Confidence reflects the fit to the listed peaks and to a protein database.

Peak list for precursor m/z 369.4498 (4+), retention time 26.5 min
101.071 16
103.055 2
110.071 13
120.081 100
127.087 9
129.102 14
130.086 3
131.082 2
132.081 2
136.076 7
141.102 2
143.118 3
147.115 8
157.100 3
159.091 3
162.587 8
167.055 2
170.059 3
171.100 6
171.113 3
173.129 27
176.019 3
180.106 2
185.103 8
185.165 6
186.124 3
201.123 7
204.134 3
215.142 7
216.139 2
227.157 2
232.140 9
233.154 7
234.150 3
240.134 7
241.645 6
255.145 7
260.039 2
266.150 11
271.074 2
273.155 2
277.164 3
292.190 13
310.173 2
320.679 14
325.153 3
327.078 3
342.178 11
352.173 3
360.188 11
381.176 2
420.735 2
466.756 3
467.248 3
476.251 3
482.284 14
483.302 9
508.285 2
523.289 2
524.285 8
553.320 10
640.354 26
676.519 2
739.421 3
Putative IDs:
* KGSSFQTVSALH[+57.0215]R	tentative, 50%
Neutral mass: 1473.770 Da
Marked peaks: 120.081 imm. F, 173.129 TV-CO internal, 640.354 y5, 101.071 imm. Q, 482.284 y3, 320.679 y5^2, 110.071 imm. H, 342.178 b4-H2O, 360.188 b4, 553.320 y4, 185.103 y2^2, 255.145 b3-H2O, 201.123 TV internal, 241.645 y3^2, 476.251 y8-NH3^2, 186.124 b2, 277.164 y4^2, 352.173 y2-NH3, 739.421 y6, 420.735 y7^2, 273.155 b3

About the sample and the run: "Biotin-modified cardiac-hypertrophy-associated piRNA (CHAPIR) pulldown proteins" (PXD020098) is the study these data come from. The origin of the sample is Mus musculus. Recorded for this sample: material: cardiomyocytes; treatment: biotinylated CHAPIR piRNA pull-down; time: 48 h after transfection; extract: streptavidin bead pull-down, whole gel lane. Digestion enzyme: trypsin. Instrument | Q Exactive.